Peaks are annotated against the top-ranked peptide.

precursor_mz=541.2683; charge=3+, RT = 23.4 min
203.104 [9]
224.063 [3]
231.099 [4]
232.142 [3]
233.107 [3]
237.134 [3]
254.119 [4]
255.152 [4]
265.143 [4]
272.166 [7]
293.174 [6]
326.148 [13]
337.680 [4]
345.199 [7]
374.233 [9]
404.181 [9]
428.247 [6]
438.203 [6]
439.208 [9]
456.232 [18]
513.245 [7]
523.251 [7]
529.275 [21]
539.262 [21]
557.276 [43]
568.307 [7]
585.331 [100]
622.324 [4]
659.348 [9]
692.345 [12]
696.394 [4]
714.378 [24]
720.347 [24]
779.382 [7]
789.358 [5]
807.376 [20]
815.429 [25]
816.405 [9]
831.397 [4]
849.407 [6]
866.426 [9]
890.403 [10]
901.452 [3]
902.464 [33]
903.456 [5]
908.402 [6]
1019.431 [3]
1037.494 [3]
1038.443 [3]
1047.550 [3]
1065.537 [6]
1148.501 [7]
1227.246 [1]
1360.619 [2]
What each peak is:
mz,ion
374.233,y3 +NLK
585.331,y5 +PN
293.174,y5(2+)
714.378,y6 +E
815.429,y7 +T
902.464,y8 +S
1065.537,y9 +Y
456.232,b4
557.276,b5 +T
720.347,b6 +Y
807.376,b7 +S
568.307,y5-17
439.208,b4-17
539.262,b5-18
789.358,b7-18
890.403,b8-18
692.345,a6
779.382,a7
203.104,internal TE-28
231.099,internal TE
326.148,internal PNN
What it could be: {"RNGQTYSTEPNNLK": "99%"}
Formula: C67H108N22O25 | Monoisotopic mass: 1620.7856 Da | Precursor error: -1.6 ppm | Intensity explained: 69% | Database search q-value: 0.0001 | Measured neutral mass: 1620.783 Da

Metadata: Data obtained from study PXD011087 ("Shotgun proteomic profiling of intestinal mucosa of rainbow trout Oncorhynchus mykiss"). Organism: Oncorhynchus mykiss. Sample conditions: material: posterior intestinal mucosa; treatment: Yersinia ruckeri biotype 1 (CSF007-82) bath exposure; time: 3 days post exposure; extract: FASP tryptic digest. Proteins were cut into peptides with trypsin. Mass spectrometer: TripleTOF 5600.